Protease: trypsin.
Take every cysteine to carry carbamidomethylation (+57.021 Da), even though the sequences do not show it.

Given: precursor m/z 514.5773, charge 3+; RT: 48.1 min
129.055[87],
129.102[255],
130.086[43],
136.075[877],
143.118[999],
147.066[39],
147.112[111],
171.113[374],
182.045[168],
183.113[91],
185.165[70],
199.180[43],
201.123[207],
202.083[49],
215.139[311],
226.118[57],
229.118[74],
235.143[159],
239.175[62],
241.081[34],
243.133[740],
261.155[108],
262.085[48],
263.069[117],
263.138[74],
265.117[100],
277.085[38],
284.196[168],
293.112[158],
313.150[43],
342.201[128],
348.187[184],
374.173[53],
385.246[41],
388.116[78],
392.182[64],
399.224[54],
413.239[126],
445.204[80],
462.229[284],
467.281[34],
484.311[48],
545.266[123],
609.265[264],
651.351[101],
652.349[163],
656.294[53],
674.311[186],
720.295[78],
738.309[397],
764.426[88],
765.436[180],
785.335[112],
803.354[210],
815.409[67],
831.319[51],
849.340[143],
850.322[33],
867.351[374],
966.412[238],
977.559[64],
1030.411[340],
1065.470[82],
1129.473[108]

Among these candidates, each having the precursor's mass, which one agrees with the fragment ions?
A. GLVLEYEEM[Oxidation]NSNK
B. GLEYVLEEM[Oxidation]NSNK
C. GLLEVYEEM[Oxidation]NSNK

Answer: C
Counting the matched b and y ions gives 9 for A, 8 for B and 12 for C.

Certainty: 99%
Matched peaks:
143.118 a2+
136.075 imm Y
243.133 LE internal
738.309 y6+
867.351 y7+
171.113 b2+
1030.411 y8+
215.139 LE-CO internal
462.229 y4+
609.265 y5+
129.102 y1-H2O+
966.412 y8-CH4SO+
803.354 y7-CH4SO+
201.123 EV-CO internal
674.311 y6-CH4SO+
348.187 y3+
284.196 b3+
235.143 VY-CO internal
293.112 YE internal
849.340 y7-H2O+
342.201 LEV internal
413.239 b4+
545.266 y5-CH4SO+
147.112 y1+
261.155 y2+
1129.473 y9+
265.117 YE-CO internal
445.204 y4-NH3+
720.295 y6-H2O+
263.138 VY internal
229.118 EV internal
392.182 EVY internal
374.173 EVY-H2O internal
202.083 NS internal
262.085 M[Oxidation]N internal
130.086 y1-NH3+
385.246 a4+
277.085 EM[Oxidation] internal
850.322 y7-NH3+